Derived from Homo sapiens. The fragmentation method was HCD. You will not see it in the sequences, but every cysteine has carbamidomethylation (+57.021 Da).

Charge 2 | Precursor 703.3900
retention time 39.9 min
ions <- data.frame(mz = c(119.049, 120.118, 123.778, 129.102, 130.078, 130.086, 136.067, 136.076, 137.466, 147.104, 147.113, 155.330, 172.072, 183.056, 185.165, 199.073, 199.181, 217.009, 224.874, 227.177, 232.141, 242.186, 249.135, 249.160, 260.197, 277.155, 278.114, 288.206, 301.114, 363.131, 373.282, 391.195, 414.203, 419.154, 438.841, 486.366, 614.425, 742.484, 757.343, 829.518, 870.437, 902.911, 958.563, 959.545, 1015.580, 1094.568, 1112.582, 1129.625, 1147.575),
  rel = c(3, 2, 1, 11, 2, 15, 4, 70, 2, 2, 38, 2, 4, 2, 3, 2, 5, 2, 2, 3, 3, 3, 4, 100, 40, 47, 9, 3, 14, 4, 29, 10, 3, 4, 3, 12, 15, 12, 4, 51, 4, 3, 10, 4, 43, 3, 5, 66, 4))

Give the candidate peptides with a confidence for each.
LYNGESQQLIIK
Match probability: 99%
Runners-up: -

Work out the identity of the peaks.
y1 147.113, y2 260.197, y3 373.282, y4 486.366, y5 614.425, y6 742.484, y7 829.518, y8 958.563, y9 1015.580, y10 1129.625, b2 277.155, b3 391.195, y1-H2O 129.102, y1-NH3 130.086, y2-H2O 242.186, a2 249.160, int. NG 172.072, int. LI-CO 199.181, int. LI 227.177, int. YN 278.114, int. NGE 301.114, imm. Y 136.076

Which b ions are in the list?
b2 and b3.

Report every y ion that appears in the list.
y1, y2, y3, y4, y5, y6, y7, y8, y9 and y10.